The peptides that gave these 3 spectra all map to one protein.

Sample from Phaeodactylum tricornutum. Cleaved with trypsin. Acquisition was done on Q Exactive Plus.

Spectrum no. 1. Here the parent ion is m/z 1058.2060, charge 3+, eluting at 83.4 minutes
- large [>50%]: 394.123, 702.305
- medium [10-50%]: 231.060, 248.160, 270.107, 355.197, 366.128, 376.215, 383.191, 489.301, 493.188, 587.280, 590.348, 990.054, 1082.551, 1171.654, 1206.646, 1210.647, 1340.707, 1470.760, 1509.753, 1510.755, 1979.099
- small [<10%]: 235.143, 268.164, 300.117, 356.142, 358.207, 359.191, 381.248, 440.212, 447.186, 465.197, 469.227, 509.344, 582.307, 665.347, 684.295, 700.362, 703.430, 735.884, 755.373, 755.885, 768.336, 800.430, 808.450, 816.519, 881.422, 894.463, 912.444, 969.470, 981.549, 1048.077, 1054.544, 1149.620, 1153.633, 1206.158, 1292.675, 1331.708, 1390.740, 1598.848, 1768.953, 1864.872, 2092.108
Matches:
1. DDYVPGDLGFDPLGLKPSDPEELITLQTK | confident, 99%
Peak assignments: b2 (231.060), y2 (248.160), PLG internal (268.164), PGD internal (270.107), PSD internal (300.117), PEE internal (356.142), y3-H2O (358.207), y3-NH3 (359.191), a3 (366.128), y3 (376.215), PLGL internal (381.248), PGDL internal (383.191), b3 (394.123), PGDLG internal (440.212), a4 (465.197), PEEL internal (469.227), y4 (489.301), b4 (493.188), PLGLK internal (509.344), PEELI internal (582.307), PGDLGF internal (587.280), y5 (590.348), y6 (703.430), y13^2 (735.884), y7 (816.519), y18-NH3^2 (981.549), y18^2 (990.054), y21^2 (1149.620), y10-H2O (1153.633), y10 (1171.654), y22^2 (1206.158), y25-H2O^2 (1331.708), y25^2 (1340.707), y13 (1470.760), y14 (1598.848), y16 (1768.953), y18 (1979.099)

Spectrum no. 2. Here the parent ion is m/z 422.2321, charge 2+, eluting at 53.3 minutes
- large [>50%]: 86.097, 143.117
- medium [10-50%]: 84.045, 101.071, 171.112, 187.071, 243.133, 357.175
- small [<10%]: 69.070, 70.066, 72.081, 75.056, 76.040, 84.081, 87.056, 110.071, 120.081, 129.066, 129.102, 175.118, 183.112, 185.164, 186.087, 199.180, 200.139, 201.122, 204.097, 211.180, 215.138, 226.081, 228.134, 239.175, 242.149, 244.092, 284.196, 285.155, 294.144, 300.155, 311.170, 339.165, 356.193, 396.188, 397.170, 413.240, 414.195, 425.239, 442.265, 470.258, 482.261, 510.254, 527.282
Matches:
1. GILENLQG | confident, 99%
Peak assignments: y1 (76.040), immonium E-H2O (84.045), immonium L/I (86.097), immonium N (87.056), immonium Q (101.071), a2 (143.117), b2 (171.112), y2-H2O (186.087), y2-NH3 (187.071), NL-CO internal (200.139), y2 (204.097), LE-CO internal (215.138), EN-H2O internal (226.081), NL internal (228.134), LQ internal (242.149), LE internal (243.133), EN internal (244.092), b3 (284.196), y3-NH3 (300.155), LEN-H2O internal (339.165), NLQ internal (356.193), LEN internal (357.175), b4 (413.240), y4-NH3 (414.195), ILEN internal (470.258), b5-NH3 (510.254), b5 (527.282)

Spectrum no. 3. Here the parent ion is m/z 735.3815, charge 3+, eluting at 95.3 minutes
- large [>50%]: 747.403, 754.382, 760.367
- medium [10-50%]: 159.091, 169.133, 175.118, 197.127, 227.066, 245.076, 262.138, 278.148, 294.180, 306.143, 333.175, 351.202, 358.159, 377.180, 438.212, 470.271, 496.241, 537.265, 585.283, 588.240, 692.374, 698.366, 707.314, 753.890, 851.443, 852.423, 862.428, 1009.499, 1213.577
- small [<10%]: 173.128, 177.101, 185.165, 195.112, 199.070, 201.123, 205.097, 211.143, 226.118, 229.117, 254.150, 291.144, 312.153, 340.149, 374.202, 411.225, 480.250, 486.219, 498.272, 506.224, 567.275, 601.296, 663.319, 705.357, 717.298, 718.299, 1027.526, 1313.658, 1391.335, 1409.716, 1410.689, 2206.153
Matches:
1. EDLVGAIPPVGFFDPLGFADK | confident, 99%
Peak assignments: PV-CO internal (169.133), GF-CO internal (177.101), PP internal (195.112), PV internal (197.127), DL-CO internal (201.123), GF internal (205.097), IP internal (211.143), b2-H2O (227.066), DL internal (229.117), b2 (245.076), PVG internal (254.150), y2 (262.138), PPV internal (294.180), y3 (333.175), b3-H2O (340.149), PPVG internal (351.202), b3 (358.159), y7^2 (374.202), y4 (480.250), b5-H2O (496.241), PPVGF internal (498.272), y5 (537.265), b6-H2O (567.275), b6 (585.283), PLGFAD internal (601.296), b7 (698.366), y13^2 (705.357), y7 (747.403), y14^2 (753.890), y8 (862.428), y9 (1009.499), y11 (1213.577), y13 (1409.716)

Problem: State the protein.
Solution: Uncharacterized protein (PTTT1_LOCUS39300, A0A8J9SEX7).

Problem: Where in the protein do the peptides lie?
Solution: EDLVGAIPPVGFFDPLGFADK (2-22), DDYVPGDLGFDPLGLKPSDPEELITLQTK (117-145), GILENLQG (170-177).

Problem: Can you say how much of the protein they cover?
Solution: Coverage by residue: 58 of 177 (33%).